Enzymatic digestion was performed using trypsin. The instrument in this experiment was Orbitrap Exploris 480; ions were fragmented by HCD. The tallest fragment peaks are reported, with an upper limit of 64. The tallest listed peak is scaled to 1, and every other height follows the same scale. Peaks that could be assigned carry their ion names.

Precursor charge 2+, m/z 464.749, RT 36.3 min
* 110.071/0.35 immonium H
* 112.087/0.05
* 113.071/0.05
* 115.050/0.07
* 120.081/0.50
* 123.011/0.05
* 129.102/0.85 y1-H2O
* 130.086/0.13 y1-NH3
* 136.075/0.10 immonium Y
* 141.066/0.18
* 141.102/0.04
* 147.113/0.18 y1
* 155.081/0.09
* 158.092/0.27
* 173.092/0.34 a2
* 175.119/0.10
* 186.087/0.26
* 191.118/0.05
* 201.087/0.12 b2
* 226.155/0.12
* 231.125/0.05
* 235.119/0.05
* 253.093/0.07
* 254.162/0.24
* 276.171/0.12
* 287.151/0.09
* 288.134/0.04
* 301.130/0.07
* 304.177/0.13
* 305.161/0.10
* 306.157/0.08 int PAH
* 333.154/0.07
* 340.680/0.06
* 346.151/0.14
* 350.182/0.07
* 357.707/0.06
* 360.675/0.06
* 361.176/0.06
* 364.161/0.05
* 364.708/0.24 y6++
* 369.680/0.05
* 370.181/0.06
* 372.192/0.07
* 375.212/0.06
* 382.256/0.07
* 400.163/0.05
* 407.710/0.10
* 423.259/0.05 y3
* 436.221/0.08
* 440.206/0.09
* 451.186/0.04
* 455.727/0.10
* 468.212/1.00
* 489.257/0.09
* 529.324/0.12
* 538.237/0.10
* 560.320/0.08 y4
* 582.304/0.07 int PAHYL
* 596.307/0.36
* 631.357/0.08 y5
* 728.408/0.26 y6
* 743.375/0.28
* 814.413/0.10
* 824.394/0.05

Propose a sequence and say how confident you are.
AEPAHYLK (confidence 0.99)

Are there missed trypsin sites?
It has none.